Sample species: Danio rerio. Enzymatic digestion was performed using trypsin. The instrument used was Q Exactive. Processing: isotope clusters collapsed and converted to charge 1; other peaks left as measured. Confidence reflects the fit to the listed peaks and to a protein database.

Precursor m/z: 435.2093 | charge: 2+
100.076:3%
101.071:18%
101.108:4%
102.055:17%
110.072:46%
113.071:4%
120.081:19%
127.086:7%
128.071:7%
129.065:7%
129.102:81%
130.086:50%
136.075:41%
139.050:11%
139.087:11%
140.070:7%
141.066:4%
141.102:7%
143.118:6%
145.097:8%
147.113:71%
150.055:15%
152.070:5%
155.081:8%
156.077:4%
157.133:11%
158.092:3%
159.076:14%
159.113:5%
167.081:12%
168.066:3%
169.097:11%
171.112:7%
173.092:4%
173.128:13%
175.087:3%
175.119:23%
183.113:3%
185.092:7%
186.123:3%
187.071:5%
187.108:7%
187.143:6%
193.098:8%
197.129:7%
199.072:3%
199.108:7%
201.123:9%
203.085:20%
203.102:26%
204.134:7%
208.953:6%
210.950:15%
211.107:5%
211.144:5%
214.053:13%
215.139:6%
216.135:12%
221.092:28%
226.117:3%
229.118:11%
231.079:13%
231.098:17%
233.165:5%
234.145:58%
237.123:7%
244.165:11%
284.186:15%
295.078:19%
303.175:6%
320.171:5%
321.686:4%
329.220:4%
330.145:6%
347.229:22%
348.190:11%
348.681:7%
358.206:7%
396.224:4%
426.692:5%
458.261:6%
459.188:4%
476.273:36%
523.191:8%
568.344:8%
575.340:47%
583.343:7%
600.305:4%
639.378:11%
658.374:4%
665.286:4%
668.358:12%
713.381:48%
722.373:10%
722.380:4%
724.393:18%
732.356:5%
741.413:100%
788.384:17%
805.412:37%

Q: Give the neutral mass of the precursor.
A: Applying (m/z − 1.00728) × 2 yields 868.404 Da.

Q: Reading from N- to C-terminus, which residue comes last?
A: Lysine (K).

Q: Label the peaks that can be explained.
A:
147.11,y1 +K
234.15,y2 +S
347.23,y3 +L
476.27,y4 +E
575.34,y5 +V
722.37,y6 +M[Oxidation]
295.08,b2 +M[Oxidation]M[Oxidation]
523.19,b4 +VE
129.10,y1-18
130.09,y1-17
216.14,y2-18
329.22,y3-18
458.26,y4-18
658.37,y6-64
231.08,b2-64
459.19,b4-64
426.69,prec-17(2+)
101.11,immonium K
102.06,immonium E

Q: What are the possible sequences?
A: M[Oxidation]M[Oxidation]VELSK
Confidence: 0.99

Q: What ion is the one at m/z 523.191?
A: The annotation at m/z 523.191 is b4, which stands for the first 4 residues (MMVE), charge 1+.

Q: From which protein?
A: T-complex protein 1 subunit delta (cct4, Q6PH46), residues 84 to 90.

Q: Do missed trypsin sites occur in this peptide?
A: Count: 0.

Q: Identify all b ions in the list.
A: b2 and b4.